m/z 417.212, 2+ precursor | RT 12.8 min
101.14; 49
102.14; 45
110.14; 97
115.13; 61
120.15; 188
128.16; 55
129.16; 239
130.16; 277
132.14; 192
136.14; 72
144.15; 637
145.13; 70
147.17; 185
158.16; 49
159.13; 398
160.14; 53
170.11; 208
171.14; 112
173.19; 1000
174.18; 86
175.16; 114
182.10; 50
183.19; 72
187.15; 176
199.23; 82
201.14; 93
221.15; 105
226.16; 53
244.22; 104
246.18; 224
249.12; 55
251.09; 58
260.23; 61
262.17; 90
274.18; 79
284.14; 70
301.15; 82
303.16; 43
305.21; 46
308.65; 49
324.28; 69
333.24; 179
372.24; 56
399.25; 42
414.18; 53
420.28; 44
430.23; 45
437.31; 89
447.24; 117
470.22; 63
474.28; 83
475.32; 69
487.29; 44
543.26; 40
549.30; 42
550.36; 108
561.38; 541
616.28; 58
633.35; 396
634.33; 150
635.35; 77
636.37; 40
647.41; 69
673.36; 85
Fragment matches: 129.16 -> y1-H2O | 130.16 -> y1-NH3 | 147.17 -> y1 | 159.13 -> Imm-W | 173.19 -> a2 | 183.19 -> b2-H2O | 201.14 -> b2 | 262.17 -> y2 | 333.24 -> y3 | 430.23 -> y4-NH3 | 447.24 -> y4 | 616.28 -> y5-NH3 | 633.35 -> y5 | 634.33 -> y5 isotope
Top hit: SIWNADK
Est. probability: 0.95
Elemental formula: C37H56N10O12
Matched intensity: 40%
Cleavages seen: 5 of 6
From protein: Zinc-ribbon domain-containing protein (Nmar_1188, A9A5S9)
Residues: 36-42
Organism: Nitrosopumilus maritimus
Precursor neutral mass: 832.409 Da
Stretches of unproven order: S1-I2

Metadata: The sample under study is from Nitrosopumilus maritimus SCM1. Conditions of this sample: strain: SCM1; material: whole cells; medium: trace metal clean medium with 1 mM ammonia. Protein cleavage by trypsin. Tandem mass spectra were obtained on Orbitrap Fusion. The fragment scans are low resolution (about ±0.5 m/z).